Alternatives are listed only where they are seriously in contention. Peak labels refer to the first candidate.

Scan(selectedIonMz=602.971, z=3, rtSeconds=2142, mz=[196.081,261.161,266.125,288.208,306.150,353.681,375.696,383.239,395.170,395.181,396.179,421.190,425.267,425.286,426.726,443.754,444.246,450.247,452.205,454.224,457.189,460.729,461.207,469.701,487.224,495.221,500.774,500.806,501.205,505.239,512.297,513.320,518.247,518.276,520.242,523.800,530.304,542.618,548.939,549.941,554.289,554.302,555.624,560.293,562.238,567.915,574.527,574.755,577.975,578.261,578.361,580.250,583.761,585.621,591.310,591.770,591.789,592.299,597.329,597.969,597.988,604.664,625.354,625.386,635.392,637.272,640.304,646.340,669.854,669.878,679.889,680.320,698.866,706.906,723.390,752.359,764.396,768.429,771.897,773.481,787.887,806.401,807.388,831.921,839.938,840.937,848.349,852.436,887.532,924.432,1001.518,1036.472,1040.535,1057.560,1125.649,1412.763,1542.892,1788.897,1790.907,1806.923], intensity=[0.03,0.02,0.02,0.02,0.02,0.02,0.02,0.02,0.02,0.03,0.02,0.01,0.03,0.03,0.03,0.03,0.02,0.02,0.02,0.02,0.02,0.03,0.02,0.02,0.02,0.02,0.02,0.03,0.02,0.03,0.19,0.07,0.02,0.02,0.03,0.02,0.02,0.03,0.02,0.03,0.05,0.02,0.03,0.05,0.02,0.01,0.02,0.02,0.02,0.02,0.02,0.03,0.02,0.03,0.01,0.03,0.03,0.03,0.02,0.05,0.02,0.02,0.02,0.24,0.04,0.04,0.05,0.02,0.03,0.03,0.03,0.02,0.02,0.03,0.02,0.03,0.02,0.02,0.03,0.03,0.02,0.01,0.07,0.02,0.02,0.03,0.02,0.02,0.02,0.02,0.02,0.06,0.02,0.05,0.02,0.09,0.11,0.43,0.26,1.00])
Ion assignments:
| m/z | ion |
|---|---|
| 266.13 | b3+ |
| 288.21 | y2+ |
| 395.17 | b4+ |
| 395.18 | b9-H2O++ |
| 425.27 | y3+ |
| 443.75 | y7++ |
| 452.21 | b10-H2O++ |
| 461.21 | b10++ |
| 500.77 | y8++ |
| 512.30 | y4+ |
| 518.25 | b11++ |
| 560.29 | y15+++ |
| 562.24 | b6-H2O+ |
| 580.25 | b6+ |
| 591.77 | b12++ |
| 625.39 | y5+ |
| 637.27 | b7+ |
| 669.85 | y12-NH3++ |
| 807.39 | b9+ |
| 839.94 | y15++ |
| 1040.54 | y9-NH3+ |
| 1057.56 | y9+ |
| 1412.76 | y13+ |
| 1806.92 | precursor+ |
Best hit: GAHEGQGLGNNFLSHIR
Chance of being right: 99%
Modifications: none
Molecular formula: C77H119N27O24
Explained intensity: 45%
Backbone bonds with an ion: 13 of 16
Species: Arabidopsis thaliana
Residues the ladder does not order: G1-A2, G5-Q6, I16-R17

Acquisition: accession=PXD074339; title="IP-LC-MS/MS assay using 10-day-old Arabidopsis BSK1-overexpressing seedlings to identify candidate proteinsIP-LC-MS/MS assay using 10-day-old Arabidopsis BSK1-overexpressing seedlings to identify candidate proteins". The sample derives from Arabidopsis thaliana. Conditions of this sample: material: seedlings; time: 10 days; extract: anti-GFP immunoprecipitation. For digestion, trypsin was used. The measurements used timsTOF Pro as the mass spectrometer and CID for fragmentation.